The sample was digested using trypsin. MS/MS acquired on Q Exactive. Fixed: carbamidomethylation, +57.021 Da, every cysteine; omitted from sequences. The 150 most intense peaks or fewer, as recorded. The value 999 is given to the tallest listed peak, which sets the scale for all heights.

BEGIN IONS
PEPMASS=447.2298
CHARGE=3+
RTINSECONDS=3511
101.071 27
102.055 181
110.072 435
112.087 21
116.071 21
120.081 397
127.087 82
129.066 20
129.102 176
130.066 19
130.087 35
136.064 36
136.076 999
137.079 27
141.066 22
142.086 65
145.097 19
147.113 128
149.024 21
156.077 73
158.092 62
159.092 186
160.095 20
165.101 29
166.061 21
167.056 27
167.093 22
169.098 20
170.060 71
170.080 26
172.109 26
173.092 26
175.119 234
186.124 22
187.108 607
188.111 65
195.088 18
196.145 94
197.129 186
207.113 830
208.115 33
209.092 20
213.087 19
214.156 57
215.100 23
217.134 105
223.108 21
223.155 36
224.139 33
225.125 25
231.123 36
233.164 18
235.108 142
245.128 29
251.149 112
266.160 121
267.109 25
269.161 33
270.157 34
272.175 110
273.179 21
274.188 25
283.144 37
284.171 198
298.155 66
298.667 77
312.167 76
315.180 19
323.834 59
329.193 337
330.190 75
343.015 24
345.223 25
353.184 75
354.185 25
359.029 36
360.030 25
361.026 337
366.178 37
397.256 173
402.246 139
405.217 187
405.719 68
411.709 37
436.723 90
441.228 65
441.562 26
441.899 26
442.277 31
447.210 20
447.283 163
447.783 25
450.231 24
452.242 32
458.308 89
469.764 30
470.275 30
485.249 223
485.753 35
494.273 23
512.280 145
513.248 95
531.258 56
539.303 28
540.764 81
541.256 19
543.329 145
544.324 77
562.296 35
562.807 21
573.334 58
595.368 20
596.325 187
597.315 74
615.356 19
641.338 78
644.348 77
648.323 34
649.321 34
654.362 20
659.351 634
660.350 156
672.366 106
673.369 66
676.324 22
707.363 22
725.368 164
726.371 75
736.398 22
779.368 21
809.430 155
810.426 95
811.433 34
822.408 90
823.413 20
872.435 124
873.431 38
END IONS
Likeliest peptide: QLEPFEGHQVR
Chance of being right: 99%
PTMs: none
Molecular formula: C59H90N18O18
Precursor error: -0.4 ppm
Share of listed intensity explained: 25%
Bonds covered: 8 of 10
Measured neutral mass: 1338.668 Da
Order not fixed by the main ion series: Q1-E3
Annotation:
175.119 → y1
274.188 → y2
402.246 → y3
539.303 → y4
270.157 → y4^2+
596.325 → y5
298.667 → y5^2+
725.368 → y6
872.435 → y7
436.723 → y7^2+
485.249 → y8^2+
323.834 → y8^3+
158.092 → y1-NH3
707.363 → y6-H2O
540.764 → y9-H2O^2+
541.256 → y9-NH3^2+
224.139 → b2-H2O
225.125 → b2-NH3
353.184 → b3-H2O
450.231 → b4-H2O
101.071 → a1
214.156 → a2
441.228 → parent-H2O^3+
102.055 → E immonium
110.072 → H immonium
112.087 → R-NH3 immonium
120.081 → F immonium
354.185 → b3-H2O M+1
441.562 → parent-H2O^3+ M+1
441.899 → parent-H2O^3+ M+2
485.753 → y8^2+ M+1
726.371 → y6 M+1
873.431 → y7 M+1